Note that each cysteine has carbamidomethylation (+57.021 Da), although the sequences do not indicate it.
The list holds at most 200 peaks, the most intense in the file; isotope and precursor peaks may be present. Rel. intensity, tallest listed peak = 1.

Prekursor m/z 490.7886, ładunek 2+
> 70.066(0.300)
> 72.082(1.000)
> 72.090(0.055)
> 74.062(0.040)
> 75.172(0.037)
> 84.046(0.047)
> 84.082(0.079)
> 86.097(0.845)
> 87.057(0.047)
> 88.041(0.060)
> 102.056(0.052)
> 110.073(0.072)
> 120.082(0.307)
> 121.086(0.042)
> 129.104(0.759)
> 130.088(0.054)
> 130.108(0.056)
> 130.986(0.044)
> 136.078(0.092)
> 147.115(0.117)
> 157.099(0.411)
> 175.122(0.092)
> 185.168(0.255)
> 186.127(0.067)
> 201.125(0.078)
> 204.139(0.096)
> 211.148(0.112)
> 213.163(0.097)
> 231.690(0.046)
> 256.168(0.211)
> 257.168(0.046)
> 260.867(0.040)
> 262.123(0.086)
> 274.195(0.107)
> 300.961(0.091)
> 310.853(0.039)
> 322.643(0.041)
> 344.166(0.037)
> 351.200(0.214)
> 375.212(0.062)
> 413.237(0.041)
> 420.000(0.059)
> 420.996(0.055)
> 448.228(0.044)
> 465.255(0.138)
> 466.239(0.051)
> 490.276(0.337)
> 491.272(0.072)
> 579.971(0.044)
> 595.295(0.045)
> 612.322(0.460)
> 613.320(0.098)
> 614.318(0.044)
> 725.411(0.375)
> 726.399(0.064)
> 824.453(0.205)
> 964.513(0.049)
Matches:
1. GVVLFNFGK (prob. 0.99)
PTMs: none
Chemical formula: C48H73N11O11
Error: +13.8 ppm
Intensity explained: 70%
Observed mass: 979.563 Da
Peptide ends: one end was not made by the enzyme
Order taken from the database: G1-V2
Ions assigned: {"72.082": "imm. V", "84.082": "imm. K-17", "86.097": "imm. L/I", "87.057": "imm. N", "120.082": "imm. F", "121.086": "imm. F 13C", "129.104": "a(2)", "130.088": "y(1)-17", "130.108": "a(2) 13C", "147.115": "y(1)", "157.099": "b(2)", "185.168": "int. VL-28", "186.127": "y(2)-18", "204.139": "y(2)", "213.163": "int. VL", "256.168": "b(3)", "257.168": "b(3) 13C", "262.123": "int. FN", "351.200": "y(3)", "448.228": "y(4)-17", "465.255": "y(4)", "595.295": "y(5)-17", "612.322": "y(5)", "613.320": "y(5) 13C", "614.318": "y(5) 13C2", "725.411": "y(6)"}

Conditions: Species sampled: Homo sapiens. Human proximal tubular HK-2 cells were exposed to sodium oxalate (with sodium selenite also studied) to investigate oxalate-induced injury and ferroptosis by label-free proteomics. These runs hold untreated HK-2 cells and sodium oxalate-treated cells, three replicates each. The sample: strain: HK-2; material: cells. The protease here was trypsin. The fragmentation method was HCD, and the measurements were made on Q Exactive.